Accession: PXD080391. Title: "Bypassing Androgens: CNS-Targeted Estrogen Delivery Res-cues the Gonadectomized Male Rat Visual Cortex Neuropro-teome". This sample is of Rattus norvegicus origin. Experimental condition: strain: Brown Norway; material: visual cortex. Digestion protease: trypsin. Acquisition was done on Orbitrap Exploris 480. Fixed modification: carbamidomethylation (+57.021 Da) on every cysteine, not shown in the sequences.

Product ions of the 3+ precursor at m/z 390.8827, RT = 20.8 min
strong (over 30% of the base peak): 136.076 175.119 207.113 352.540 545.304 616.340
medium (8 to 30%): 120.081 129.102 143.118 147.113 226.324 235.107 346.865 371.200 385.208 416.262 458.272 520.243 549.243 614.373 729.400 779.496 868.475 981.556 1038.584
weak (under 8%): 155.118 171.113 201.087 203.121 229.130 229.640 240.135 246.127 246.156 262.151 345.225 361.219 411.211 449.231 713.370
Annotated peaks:
y1 +R 175.119
y3 +SV 361.219
y4 +P 458.272
y4(2+) 229.640
y5 +R 614.373
y6 +D 729.400
y9(3+) +GLR 352.540
b6 713.370
b8(2+) +PS 449.231
y7-NH3 868.475
y8-NH3 981.556
y9-NH3 1038.584
p-NH3(3+) 385.208
Top hit: DGLRDRPSVR (99%)
PTMs: none
Chemical formula: C47H83N19O16
Explained intensity: 35%
Cleavages seen: 7 of 9
Protein: PHD finger protein 24 (Phf24, A0A8I6GMB9)
Precursor neutral mass: 1169.626 Da
Stretches of unproven order: G2-R4
Apparently also in the isolation window: YAEAVAR (2+), giving b2 235.107, y2 246.156, y3 345.225, y4 416.262, y5 545.304, y6 616.340